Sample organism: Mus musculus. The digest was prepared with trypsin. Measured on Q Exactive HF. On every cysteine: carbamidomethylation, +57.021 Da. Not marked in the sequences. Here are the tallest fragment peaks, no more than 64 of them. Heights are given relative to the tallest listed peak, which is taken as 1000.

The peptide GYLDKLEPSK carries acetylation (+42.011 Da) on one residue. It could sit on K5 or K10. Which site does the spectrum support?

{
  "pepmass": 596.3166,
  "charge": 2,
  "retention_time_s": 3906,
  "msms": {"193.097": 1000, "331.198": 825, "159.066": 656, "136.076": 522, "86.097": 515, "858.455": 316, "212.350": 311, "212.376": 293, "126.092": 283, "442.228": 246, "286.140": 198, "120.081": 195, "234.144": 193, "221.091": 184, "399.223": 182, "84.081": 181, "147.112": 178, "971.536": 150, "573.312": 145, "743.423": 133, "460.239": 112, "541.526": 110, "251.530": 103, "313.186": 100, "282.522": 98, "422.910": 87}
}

The modification is on K5: GYLDK(ac)LEPSK. ion(s): y1 at 147.112, y2 at 234.144 and y3 at 331.198 | fits: K5 | does not fit: K10.

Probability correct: 99%
What each peak is: 84.081: Imm-K-NH3, 86.097: Imm-L/I, 126.092: Imm-K(ac)-NH3, 136.076: Imm-Y, 147.112: y1, 193.097: a2, 221.091: b2, 234.144: y2, 286.140: internal DK(ac), 313.186: y3-H2O, 331.198: y3, 399.223: internal LDK(ac), 442.228: y4-H2O, 460.239: y4, 743.423: y6, 858.455: y7, 971.536: y8